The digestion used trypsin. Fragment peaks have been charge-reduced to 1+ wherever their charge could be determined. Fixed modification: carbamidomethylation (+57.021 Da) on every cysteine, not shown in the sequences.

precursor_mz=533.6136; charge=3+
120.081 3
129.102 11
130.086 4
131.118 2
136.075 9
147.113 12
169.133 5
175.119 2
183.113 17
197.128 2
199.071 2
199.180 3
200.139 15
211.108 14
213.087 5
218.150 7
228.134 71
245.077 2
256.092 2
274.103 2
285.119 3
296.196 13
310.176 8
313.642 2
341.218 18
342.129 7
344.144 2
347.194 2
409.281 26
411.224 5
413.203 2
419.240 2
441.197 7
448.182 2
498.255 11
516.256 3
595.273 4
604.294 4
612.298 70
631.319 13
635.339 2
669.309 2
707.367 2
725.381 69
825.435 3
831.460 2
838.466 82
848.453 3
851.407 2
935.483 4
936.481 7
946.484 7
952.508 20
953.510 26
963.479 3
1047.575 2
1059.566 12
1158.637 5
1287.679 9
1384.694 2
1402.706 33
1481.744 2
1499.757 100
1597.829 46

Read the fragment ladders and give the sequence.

A neutral mass of 1597.819 Da follows from the precursor at m/z 533.6136 with charge 3+.

From the C-terminus, the y series, with water plus one proton (19.018) as its origin:
y1 147.113: +128.095 = K
y2 218.150: +71.037 = A
y3 347.194: +129.044 = E
y5 604.294: +257.100 = tentatively A + W, or C(+57.02) + P, or E + Q, order unknown
y7 831.460: +227.166 = tentatively K + V, order unknown
y8 946.484: +115.024 = D
y9 1059.566: +113.082 = L/I
y10 1158.637: +99.071 = V
y11 1287.679: +129.042 = E
y12 1402.706: +115.027 = D
y13 1499.757: +97.051 = P
Last y ion to MH+: 99.07 = V

b series, N-terminal residue first, counted from a proton (1.007):
b2 197.128: +196.121 = tentatively P + V, order unknown
b4 441.197: +244.069 = tentatively D + E, or M(+15.99) + P, order unknown

Putting the steps together: VPDEVLD{227.166}{257.100}EAK. This is not a full sequence. Read L as L or I.

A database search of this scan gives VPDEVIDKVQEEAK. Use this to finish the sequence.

KV weighs 227.163, for the gap of 227.166.
QE weighs 257.101, for the gap of 257.100.
Calculated mass 1597.820 Da; observed 1597.819 Da.

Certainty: very high, 99%
Peak assignments: 129.102 (y1-18) | 130.086 (y1-17) | 147.113 (y1) | 169.133 (a2) | 197.128 (b2) | 200.139 (y2-18) | 218.150 (y2) | 342.129 (int PDE) | 344.144 (int DEV) | 347.194 (y3) | 413.203 (a4) | 441.197 (b4) | 604.294 (y5) | 635.339 (b6-18) | 669.309 (int PDEVID) | 831.460 (y7) | 946.484 (y8) | 1059.566 (y9) | 1158.637 (y10) | 1287.679 (y11) | 1384.694 (y12-18) | 1402.706 (y12) | 1481.744 (y13-18) | 1499.757 (y13)